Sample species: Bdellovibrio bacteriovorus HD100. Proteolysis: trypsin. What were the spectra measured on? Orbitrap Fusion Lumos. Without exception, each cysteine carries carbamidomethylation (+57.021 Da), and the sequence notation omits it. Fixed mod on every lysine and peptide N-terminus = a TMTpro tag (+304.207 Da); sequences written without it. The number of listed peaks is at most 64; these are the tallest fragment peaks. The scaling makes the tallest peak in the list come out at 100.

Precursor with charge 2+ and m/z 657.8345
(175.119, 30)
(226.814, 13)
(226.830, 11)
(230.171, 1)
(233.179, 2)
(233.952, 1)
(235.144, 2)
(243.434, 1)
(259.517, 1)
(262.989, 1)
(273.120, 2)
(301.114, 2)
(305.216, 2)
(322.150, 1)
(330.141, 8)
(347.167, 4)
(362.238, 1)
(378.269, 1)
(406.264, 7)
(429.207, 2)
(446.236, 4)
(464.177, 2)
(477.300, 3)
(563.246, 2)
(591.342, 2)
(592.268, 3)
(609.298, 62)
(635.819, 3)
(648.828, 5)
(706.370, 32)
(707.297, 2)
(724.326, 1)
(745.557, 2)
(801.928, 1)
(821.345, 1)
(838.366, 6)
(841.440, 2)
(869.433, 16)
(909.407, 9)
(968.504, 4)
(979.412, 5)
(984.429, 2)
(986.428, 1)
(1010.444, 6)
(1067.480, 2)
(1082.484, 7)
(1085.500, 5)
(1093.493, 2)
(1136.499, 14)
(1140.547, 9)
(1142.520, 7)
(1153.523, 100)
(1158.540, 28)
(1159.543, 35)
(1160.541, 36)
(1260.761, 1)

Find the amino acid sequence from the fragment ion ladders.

The neutral mass is 1313.654 Da for the 2+ precursor at m/z 657.8345.

y series, read from the C-terminus, beginning at water plus a proton (19.018):
y1 175.119: +156.101 = R
y3 347.167: +172.048 = a mass that would fit D + G
y4 446.236: +99.069 = V
y5 609.298: +163.062 = Y
y6 724.326: +115.028 = D
y? 838.366: +114.040 = possibly N, or G + G
y? 909.407: +71.041 = A
Spacing between the final y ion and MH+: 405.25 = T with the terminal +304.21

b ladder, starting at 1.007 for a proton, read from the N-terminus:
b1 406.264: +405.257 = T with the terminal +304.21
b2 477.300: +71.036 = A
b? 591.342: +114.042 = possibly N, or G + G
b? 706.370: +115.028 = D
b? 869.433: +163.063 = Y
b? 968.504: +99.071 = V
b? 1140.547: +172.043 = a mass that would fit D + G
The gap from the last b ion to the whole peptide (MH+, less water) is 156.10, which corresponds to R

Putting the steps together: TA{114.042}DYV{172.043}R. This is not a full sequence.

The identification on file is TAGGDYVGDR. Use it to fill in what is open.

GG weighs 114.043, for the gap of 114.042.
GD weighs 172.048, for the gap of 172.043.
Total: 1313.654 Da calculated, 1313.654 Da from the precursor.

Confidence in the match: 0.99
Labelled peaks: 175.12 y1, 347.17 y3, 446.24 y4, 609.30 y5, 724.33 y6, 838.37 y8, 909.41 y9, 406.26 b1, 477.30 b2, 591.34 b4, 706.37 b5, 869.43 b6, 968.50 b7, 1140.55 b9, 273.12 y2-NH3, 330.14 y3-NH3, 429.21 y4-NH3, 592.27 y5-NH3, 707.30 y6-NH3, 821.35 y8-NH3, 378.27 a1, 841.44 a6, 648.83 precursor-H2O++, 301.11 int. AGGD, 305.22 intact tag